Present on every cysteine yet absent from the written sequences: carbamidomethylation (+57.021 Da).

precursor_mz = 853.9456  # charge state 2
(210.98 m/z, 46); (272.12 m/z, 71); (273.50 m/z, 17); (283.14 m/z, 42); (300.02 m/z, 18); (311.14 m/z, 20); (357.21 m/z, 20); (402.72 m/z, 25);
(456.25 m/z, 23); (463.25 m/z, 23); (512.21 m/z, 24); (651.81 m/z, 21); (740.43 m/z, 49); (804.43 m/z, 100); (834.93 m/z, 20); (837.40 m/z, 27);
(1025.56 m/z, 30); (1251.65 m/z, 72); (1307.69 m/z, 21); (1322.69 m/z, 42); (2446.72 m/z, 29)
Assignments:
b3: 272.12
y3-H2O: 357.21
b5: 456.25
y11: 1251.65
y12: 1322.69
Best match: VGDLAN(deam)TIFGTEIEVK - likely, 80% / something else - long shot, 20%

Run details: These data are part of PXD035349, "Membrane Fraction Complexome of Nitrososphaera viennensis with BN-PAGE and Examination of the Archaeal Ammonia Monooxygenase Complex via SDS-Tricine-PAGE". The origin of the sample is Nitrososphaera viennensis EN76. Experimental condition: strain: EN76; material: membrane fraction; medium: freshwater medium with ammonium chloride and pyruvate; setting: continuous bioreactor culture; extract: n-dodecyl-beta-D-maltoside solubilised membrane proteins, gel bands. Digestion protease: trypsin. The experiment used Q Exactive HF as its mass spectrometer. The peak lists were processed by MaxQuant, which moves fragments of known charge to their 1+ m/z.